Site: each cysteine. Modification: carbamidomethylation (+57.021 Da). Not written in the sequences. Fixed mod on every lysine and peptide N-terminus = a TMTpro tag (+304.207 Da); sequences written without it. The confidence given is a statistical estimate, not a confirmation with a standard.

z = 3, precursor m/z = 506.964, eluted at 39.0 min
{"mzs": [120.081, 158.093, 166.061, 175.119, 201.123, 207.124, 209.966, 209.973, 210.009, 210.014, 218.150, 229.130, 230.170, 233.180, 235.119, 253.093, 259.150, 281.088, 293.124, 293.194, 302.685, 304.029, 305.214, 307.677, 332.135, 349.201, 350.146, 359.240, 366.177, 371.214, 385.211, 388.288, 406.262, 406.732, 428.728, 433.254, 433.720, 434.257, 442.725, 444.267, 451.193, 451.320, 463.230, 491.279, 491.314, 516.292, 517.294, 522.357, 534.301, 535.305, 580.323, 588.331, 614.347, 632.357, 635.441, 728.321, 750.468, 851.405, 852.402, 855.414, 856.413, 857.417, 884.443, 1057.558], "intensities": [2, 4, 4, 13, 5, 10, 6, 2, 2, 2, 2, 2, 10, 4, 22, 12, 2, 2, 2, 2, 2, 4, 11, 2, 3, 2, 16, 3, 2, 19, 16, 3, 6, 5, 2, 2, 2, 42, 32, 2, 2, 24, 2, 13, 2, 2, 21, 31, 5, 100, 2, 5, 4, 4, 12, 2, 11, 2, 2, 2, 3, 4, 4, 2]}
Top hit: ETPHDIAK
Assignment confidence: 99%
PTMs: only the fixed ones; Formula: C55[13C]14H113N13[15N]4O20; Share of listed intensity explained: 71%; From protein: Sorbitol dehydrogenase (Sord, P27867); Location: 227-234; Taxon: Rattus norvegicus; Measured neutral mass: 1517.870 Da
Annotated peaks: y1 451.32 | y2 522.36 | y3 635.44 | y4 750.47 | y5(2+) 444.27 | b1 434.26 | b2 535.31 | b3 632.36 | b4(2+) 385.21 | b5 884.44 | b5(2+) 442.73 | b2-18 517.29 | b3-18 614.35 | b5-18(2+) 433.72 | a1 406.26 | int(PH-28) 207.12 | int(PH) 235.12 | int(HD) 253.09 | int(PHD) 350.15 | int(HDI) 366.18 | int(TPHD) 451.19 | int(PHDI) 463.23 | cleaved tag 305.21

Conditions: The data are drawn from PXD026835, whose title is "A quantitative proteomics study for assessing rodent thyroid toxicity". Species: Rattus norvegicus. Tissue lysed in RIPA buffer with inhibitors; SP3 digestion with trypsin; TMTpro 16-plex labelling; two fractions; nano-LC (UltiMate 3000, NanoMate ESI) on Q Exactive HF, top-15 data-dependent acquisition. The proteins had been digested by trypsin. The fragmentation method was HCD, and the measurements were made on Q Exactive HF.